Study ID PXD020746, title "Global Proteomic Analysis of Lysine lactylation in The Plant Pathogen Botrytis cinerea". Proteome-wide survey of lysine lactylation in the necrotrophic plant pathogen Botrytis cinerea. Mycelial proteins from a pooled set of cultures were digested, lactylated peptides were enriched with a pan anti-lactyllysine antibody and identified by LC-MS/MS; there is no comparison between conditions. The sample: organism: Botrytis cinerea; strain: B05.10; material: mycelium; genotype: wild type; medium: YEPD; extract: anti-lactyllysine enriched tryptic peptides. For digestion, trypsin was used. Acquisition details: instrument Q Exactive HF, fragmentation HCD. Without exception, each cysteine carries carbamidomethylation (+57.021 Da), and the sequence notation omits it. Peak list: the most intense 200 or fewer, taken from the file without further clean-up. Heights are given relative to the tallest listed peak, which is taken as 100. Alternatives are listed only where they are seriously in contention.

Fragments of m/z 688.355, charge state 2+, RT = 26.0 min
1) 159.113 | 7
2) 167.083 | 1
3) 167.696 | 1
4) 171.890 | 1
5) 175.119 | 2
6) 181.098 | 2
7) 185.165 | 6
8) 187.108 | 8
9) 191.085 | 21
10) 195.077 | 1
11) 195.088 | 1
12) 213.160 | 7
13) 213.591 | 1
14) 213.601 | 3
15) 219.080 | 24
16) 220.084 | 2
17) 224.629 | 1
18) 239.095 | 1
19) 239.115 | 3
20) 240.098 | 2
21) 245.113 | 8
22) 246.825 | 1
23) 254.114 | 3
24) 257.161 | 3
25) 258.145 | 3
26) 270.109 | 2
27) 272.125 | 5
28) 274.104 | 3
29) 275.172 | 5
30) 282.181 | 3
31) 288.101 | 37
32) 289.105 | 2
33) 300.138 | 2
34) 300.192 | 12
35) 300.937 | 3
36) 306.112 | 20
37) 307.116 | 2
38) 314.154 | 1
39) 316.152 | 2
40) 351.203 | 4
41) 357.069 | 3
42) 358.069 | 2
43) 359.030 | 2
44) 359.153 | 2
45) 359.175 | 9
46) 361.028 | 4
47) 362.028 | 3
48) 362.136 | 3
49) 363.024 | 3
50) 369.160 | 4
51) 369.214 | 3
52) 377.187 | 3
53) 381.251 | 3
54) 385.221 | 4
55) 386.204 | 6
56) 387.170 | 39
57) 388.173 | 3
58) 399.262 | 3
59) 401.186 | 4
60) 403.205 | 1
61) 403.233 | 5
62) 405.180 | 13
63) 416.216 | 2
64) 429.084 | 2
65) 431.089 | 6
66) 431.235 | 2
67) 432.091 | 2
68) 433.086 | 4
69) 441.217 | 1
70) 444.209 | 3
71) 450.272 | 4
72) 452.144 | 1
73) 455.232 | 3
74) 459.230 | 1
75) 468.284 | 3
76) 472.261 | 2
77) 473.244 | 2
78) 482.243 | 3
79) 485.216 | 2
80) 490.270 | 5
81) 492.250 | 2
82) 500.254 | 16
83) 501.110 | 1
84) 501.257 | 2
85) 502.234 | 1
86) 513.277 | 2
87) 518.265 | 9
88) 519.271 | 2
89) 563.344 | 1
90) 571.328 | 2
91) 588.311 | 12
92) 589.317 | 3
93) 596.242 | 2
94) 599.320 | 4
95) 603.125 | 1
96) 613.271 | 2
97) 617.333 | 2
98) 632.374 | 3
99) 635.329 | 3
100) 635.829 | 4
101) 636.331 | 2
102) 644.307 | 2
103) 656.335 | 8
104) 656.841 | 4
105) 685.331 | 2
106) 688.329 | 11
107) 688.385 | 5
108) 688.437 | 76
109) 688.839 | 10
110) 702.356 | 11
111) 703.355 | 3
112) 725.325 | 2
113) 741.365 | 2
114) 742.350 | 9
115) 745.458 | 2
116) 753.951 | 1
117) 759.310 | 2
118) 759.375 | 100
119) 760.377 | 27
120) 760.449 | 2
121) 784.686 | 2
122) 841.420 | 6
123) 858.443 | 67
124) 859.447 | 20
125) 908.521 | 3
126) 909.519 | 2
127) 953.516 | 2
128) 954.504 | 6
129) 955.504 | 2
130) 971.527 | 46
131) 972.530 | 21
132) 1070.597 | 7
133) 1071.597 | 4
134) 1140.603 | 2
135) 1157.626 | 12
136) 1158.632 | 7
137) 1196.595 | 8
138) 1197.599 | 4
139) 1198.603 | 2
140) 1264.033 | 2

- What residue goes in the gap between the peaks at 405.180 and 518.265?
  The residue matching the gap of 113.085 is leucine or isoleucine (L/I), residue mass 113.084.

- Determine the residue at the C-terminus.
  K, that is, lysine.

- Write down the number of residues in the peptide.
  13 residues long.

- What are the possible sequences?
  SMSVLVGNGQQQK (confidence 99%)

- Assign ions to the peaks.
  int SV-CO 159.113, int VL-CO 185.165, int SV 187.108, a2 191.085, int VL 213.160, b2 219.080, b2 M+1 220.084, y2-H2O 257.161, y2-NH3 258.145, y2 275.172, int SVL-H2O 282.181, b3-H2O 288.101, b3-H2O M+1 289.105, int SVL 300.192, b3 306.112, b3 M+1 307.116, a4 377.187, y3-H2O 385.221, y3-NH3 386.204, b4-H2O 387.170, b4-H2O M+1 388.173, int SVLV 399.262, y3 403.233, b4 405.180, int MSVL 431.235, a5 490.270, b5-H2O 500.254, b5-H2O M+1 501.257, y4-H2O 513.277, b5 518.265, b5 M+1 519.271, y5 588.311, y5 M+1 589.317, b6-H2O 599.320, b6 617.333, y12-H2O++ 635.829, y12-H2O++ M+1 636.331, y6-NH3 685.331, y6 702.356, y6 M+1 703.355, y7-NH3 742.350, y7 759.375, y7 M+1 760.377, y8-NH3 841.420, y8 858.443, y8 M+1 859.447, y9-NH3 954.504, y9-NH3 M+1 955.504, y9 971.527, y9 M+1 972.530, y10 1070.597, y10 M+1 1071.597, y11-NH3 1140.603, y11 1157.626, y11 M+1 1158.632

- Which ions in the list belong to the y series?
  y2, y3, y5, y6, y7, y8, y9, y10 and y11.

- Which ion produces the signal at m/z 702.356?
  m/z 702.356 corresponds to y6, i.e. the last 6 residues (NGQQQK), charge 1+.